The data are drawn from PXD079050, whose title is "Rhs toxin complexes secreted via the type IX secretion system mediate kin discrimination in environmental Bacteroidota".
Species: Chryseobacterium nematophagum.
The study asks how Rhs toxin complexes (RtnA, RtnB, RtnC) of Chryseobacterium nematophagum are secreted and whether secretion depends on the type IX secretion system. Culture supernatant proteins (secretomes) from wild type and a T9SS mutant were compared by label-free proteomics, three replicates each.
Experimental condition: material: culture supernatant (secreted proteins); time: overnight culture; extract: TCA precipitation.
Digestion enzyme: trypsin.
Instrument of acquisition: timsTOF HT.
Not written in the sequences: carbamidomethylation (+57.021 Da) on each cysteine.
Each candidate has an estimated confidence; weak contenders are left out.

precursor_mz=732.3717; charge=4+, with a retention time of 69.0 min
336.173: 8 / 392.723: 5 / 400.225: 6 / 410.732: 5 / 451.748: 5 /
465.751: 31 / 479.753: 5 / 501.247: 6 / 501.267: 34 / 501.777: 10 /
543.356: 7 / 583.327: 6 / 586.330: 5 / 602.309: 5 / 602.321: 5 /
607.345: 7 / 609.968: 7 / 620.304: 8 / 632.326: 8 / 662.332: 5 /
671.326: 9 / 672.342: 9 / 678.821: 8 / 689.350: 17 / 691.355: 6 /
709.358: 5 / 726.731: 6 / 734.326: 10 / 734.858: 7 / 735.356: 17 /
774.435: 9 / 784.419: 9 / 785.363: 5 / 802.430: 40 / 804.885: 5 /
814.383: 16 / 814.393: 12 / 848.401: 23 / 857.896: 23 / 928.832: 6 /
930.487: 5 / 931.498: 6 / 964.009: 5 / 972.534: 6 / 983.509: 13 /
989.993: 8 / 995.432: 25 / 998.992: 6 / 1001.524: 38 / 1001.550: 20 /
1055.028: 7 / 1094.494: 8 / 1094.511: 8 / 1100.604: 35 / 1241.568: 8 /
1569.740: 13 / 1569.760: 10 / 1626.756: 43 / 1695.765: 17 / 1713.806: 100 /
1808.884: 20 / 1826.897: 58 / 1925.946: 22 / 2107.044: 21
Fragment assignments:
734.326	y6
995.432	y8
1094.494	y9
1241.568	y10
734.858	y12^2+
1569.740	y13
785.363	y13^2+
1626.756	y14
1713.806	y15
1826.897	y16
1925.946	y17
998.992	y18^2+
501.267	b5
602.309	b6
689.350	b7
802.430	b8
930.487	b9
465.751	b9^2+
1001.524	b10
1100.604	b11
607.345	b12^2+
804.885	y14-18^2+
1695.765	y15-18
848.401	y15-18^2+
1808.884	y16-18
989.993	y18-18^2+
2107.044	y19-18
671.326	b7-18
336.173	b7-18^2+
784.419	b8-18
983.509	b10-18
774.435	a8
931.498	b9 M+1
Peptide: SGDKITSIQAVLSGTLNFVFNHYDGSR [secure, 99%]
Chemical formula: C129H200N36O42; Bond coverage: 15 of 26; Observed mass: 2925.458 Da; Order taken from the database: S1-I5, L16-N17, F20-N21, H22-R27